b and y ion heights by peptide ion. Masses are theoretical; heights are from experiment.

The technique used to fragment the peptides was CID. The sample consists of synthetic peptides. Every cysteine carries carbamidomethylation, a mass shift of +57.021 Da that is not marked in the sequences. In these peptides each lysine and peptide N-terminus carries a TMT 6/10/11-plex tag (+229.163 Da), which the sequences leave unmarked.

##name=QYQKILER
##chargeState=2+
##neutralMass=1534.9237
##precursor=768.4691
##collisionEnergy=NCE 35
    358.229/0.23 b1
    417.246/0.13 y3
    503.808/0.16 b4 2+
    508.327/0.03 y6 2+
    521.292/0.10 b2
    530.330/0.13 y4
    560.350/0.29 b5 2+
    589.858/0.10 y7 2+
    616.892/0.35 b6 2+
    649.351/0.19 b3
    681.413/1.00 b7 2+
    887.588/0.06 y5
    1006.609/0.13 b4
    1015.646/0.13 y6
    1119.693/0.13 b5
    1178.709/0.35 y7
    1232.777/0.13 b6
    1361.819/0.61 b7

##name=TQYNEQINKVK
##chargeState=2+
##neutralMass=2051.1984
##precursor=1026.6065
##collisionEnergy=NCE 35
    331.218/0.07 b1
    376.276/0.47 y1
    459.276/0.15 b2
    475.344/0.29 y2
    594.397/0.25 y6 2+
    622.340/0.21 b3
    658.919/0.02 y7 2+
    715.940/0.07 y8 2+
    736.383/0.29 b4
    789.438/0.84 b9 2+
    797.472/0.19 y9 2+
    832.602/0.23 y3
    838.972/1.00 b10 2+
    861.501/0.30 y10 2+
    865.425/0.70 b5
    946.645/0.79 y4
    993.484/0.68 b6
    1059.729/0.45 y5
    1106.568/0.53 b7
    1187.788/0.56 y6
    1220.611/0.23 b8
    1316.830/0.23 y7
    1430.873/0.36 y8
    1577.869/0.25 b9
    1593.937/0.33 y9
    1676.937/0.65 b10
    1721.995/0.10 y10

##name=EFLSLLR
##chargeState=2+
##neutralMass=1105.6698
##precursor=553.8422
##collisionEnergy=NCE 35
    175.119/0.45 y1
    244.663/0.02 y4 2+
    288.203/0.07 y2
    301.205/0.03 y5 2+
    359.213/0.20 b1
    374.739/0.02 y6 2+
    401.287/0.11 y3
    488.319/0.68 y4
    506.281/0.10 b2
    601.403/0.09 y5
    619.365/0.74 b3
    706.397/0.57 b4
    748.472/0.28 y6
    819.481/1.00 b5
    932.565/0.84 b6

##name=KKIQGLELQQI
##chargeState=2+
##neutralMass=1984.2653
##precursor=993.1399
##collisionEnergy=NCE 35
    587.428/0.05 b1
    621.929/0.08 b5 2+
    678.471/0.13 b6 2+
    743.430/0.55 y6
    799.534/0.41 b8 2+
    800.451/0.02 y7
    863.563/1.00 b9 2+
    927.593/0.59 b10 2+
    928.510/0.57 y8
    944.686/0.09 b2
    1057.770/0.09 b3
    1185.829/0.09 b4
    1242.850/0.02 b5
    1355.934/0.05 b6
    1398.852/0.04 y10
    1484.977/0.06 b7
    1598.061/0.07 b8
    1726.119/0.02 b9

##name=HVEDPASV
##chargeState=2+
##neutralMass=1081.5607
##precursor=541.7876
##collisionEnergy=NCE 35
    205.118/0.13 y2
    276.155/0.01 y3
    355.687/0.18 b4 2+
    367.229/0.02 b1
    373.208/0.40 y4
    404.214/0.54 b5 2+
    439.732/0.89 b6 2+
    466.298/0.09 b2
    483.248/1.00 b7 2+
    488.235/0.10 y5
    595.340/0.21 b3
    617.278/0.02 y6
    710.367/0.95 b4
    807.420/0.02 b5
    878.457/0.38 b6
    965.489/0.02 b7